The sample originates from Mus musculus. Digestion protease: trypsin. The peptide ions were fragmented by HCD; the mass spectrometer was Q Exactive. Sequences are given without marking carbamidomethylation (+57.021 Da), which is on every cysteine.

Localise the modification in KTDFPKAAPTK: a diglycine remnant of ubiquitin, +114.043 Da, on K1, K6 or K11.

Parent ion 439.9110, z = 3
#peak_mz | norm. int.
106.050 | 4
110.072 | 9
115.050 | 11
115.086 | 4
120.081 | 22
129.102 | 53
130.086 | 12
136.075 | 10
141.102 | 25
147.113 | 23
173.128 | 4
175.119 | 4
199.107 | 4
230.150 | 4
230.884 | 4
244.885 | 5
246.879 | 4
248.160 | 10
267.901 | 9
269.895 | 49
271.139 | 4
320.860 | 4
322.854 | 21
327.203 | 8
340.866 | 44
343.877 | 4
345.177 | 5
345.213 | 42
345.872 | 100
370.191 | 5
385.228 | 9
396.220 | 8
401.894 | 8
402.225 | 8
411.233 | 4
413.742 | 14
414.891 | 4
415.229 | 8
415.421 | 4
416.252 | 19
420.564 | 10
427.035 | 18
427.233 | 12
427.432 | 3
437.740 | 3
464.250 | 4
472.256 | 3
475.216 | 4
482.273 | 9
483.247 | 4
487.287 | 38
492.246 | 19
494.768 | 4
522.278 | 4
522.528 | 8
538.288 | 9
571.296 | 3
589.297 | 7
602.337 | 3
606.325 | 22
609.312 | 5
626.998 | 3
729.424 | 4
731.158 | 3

The evidence from y7++ at 413.742, b4 at 492.246 and b5 at 589.297 fits K6 and not K1. The modification must be on K6, not on K11, to fit y1 at 147.113, y3 at 345.213 and y4 at 416.252. Modified at K6: KTDFPK[+114.0429]AAPTK.

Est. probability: 99%
Interpreted peaks:
y1-H2O: 129.102
y3: 345.213
y5: 487.287
y1: 147.113
F immonium: 120.081
y4: 416.252
b4: 492.246
y7++: 413.742
y1-NH3: 130.086
y2: 248.160
int PK[+114.0429]AA: 482.273
y3-H2O: 327.203
b5: 589.297
b3: 345.177
a4: 464.250
b2: 230.150
b4-NH3: 475.216
int PK[+114.0429]A: 411.233
y6: 729.424